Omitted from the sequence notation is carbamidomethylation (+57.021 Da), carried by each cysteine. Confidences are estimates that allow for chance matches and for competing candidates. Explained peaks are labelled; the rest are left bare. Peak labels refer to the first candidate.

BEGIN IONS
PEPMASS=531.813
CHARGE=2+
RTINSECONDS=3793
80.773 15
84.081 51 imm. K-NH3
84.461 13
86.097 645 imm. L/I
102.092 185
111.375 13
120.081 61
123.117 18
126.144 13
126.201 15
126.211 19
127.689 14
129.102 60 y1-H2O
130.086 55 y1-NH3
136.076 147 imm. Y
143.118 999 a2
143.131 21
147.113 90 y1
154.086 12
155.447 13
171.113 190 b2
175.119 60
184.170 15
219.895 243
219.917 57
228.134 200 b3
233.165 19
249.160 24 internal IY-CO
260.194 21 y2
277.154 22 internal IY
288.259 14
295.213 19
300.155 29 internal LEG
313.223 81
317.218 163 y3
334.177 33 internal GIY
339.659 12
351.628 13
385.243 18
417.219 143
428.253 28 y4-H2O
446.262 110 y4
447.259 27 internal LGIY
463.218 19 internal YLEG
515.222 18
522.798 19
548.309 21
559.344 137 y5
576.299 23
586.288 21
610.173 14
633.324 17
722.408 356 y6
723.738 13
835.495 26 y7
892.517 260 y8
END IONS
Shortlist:
1) GLGIYLEGLK (99%)
Mods: none; Elemental formula: C50H83N11O14; Cleavages seen: 8 of 9; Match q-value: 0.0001; Neutral mass: 1061.611 Da

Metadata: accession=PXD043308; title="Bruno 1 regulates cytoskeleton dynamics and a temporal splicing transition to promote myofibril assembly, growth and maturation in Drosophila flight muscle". organism=Drosophila melanogaster. Conditions of this sample: material: flight muscle. The protease used was trypsin. The measurements used Q Exactive HF as the mass spectrometer and HCD for fragmentation.